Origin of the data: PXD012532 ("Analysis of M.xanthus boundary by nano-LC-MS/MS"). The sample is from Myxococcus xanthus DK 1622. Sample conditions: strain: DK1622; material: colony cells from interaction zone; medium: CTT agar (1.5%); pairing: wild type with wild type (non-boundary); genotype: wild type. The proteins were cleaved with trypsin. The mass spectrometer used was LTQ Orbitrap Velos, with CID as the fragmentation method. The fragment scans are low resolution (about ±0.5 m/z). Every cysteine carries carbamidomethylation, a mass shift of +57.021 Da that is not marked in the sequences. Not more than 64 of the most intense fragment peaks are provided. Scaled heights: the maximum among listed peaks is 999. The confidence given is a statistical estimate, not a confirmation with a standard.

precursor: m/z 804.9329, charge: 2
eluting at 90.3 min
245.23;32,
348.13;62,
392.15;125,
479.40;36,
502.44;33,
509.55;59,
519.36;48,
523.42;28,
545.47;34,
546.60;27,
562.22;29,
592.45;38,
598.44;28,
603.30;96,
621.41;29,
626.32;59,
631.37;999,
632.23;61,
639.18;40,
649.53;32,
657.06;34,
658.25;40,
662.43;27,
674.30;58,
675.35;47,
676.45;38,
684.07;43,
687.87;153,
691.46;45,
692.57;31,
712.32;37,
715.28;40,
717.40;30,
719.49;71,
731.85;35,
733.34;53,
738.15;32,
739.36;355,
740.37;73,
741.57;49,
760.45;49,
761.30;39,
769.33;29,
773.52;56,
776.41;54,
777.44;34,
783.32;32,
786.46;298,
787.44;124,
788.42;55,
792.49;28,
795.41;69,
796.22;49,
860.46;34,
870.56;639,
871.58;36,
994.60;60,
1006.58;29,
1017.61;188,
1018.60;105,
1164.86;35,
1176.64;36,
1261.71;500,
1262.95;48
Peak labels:
502.44,y(4)
603.30,y(5)
674.30,y(6)
773.52,y(7)
870.56,y(8)
1017.61,y(9)
1261.71,y(11)
631.37,y(11)^2
687.87,y(12)^2
348.13,b(3)
592.45,b(5)
739.36,b(6)
1006.58,b(9)
740.37,b(6) M+1
871.58,y(8) M+1
1018.60,y(9) M+1
Top candidate: YAIPFFPVATQQAR (0.99)
Molecular formula: C77H113N19O19; Explained intensity: 59%; Protein: NADH dehydrogenase I, M subunit (MXAN_1081, Q1DDD2); Residues: 294-307; Taxon: Myxococcus xanthus; Order taken from the database: Y1-A2, P4-F5, Q11-R14